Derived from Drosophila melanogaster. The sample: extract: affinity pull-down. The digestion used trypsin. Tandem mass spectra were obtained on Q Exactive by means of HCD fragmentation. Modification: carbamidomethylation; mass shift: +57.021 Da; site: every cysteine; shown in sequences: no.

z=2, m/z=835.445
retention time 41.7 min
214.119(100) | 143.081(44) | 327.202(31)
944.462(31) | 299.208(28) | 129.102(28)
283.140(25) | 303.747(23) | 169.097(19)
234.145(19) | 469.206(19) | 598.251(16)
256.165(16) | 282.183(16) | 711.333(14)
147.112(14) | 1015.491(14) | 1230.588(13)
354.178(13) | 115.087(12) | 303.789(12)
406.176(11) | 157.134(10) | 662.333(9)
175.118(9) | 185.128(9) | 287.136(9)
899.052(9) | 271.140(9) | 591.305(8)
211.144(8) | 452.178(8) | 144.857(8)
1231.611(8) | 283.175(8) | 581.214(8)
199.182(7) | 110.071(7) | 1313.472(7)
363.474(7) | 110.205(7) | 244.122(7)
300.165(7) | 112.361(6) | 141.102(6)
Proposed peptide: AAALLGSAAPANADEISK (prob. 0.99)
Modifications: none | Matched intensity: 68% | Bond coverage: 10 of 17 | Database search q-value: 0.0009 | Protein match: Muscle-specific protein 300 kDa (Msp300, M9MRD1)
What each peak is: y1 (147.112), y2 (234.145), y5 (591.305), y6 (662.333), y9 (944.462), y10 (1015.491), y13 (1230.588), b2 (143.081), b3 (214.119), b4 (327.202), y1-H2O (129.102), a2 (115.087), a4 (299.208), int(AP-CO) (141.102), int(AL-CO) (157.134), int(AP) (169.097), int(AL) (185.128), int(AAL) (256.165), int(PAN) (283.140), int(GSAA) (287.136), int(APAN) (354.178), int(PANAD) (469.206)